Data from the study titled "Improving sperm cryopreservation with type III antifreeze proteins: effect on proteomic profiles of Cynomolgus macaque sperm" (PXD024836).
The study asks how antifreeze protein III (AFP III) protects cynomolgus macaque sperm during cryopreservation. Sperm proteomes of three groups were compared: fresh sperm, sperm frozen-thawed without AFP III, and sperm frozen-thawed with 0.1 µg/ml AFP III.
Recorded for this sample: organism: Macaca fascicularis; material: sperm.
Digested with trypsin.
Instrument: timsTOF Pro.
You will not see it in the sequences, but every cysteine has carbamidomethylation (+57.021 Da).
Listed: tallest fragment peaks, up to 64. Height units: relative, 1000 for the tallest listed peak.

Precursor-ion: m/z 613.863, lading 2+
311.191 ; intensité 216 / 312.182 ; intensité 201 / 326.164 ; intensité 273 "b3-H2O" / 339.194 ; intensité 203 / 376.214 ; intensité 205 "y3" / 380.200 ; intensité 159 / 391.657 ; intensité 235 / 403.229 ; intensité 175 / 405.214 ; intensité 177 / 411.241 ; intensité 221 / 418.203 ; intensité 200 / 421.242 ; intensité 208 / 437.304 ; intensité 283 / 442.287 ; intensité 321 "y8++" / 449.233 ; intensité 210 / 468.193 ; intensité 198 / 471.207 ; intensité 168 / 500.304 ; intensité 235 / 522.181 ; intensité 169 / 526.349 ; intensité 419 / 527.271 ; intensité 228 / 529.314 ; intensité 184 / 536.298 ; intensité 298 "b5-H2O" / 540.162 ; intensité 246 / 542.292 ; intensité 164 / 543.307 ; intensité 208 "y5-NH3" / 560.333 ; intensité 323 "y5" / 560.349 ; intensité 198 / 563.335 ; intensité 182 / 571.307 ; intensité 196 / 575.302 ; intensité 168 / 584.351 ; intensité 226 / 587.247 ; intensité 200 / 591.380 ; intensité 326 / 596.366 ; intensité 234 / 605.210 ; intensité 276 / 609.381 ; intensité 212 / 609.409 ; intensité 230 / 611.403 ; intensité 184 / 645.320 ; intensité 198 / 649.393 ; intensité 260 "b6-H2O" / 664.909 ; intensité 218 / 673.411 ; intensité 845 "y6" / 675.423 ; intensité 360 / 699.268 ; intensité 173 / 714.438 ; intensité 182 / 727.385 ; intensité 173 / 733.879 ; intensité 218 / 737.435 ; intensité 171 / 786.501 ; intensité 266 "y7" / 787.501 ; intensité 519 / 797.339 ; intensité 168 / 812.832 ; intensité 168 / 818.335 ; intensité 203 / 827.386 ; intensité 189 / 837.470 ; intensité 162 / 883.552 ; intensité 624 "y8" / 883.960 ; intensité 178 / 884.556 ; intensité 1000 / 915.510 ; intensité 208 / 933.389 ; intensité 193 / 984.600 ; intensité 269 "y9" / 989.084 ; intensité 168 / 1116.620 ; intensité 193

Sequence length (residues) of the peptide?
Residues: 11.

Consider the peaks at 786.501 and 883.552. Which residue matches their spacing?
A residue mass of 97.053, that of proline (P), matches the observed gap of 97.051.

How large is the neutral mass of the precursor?
Subtract 1.00728 from the m/z and multiply the result by 2: 1225.711 Da.

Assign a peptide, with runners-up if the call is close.
ELTPLILATQK (prob. 99%)

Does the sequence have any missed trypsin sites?
It has none.

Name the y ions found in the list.
y3, y5, y6, y7, y8 and y9.

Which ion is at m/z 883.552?
m/z 883.552 is due to y8, that is, the last 8 residues (PLILATQK), charge 1+.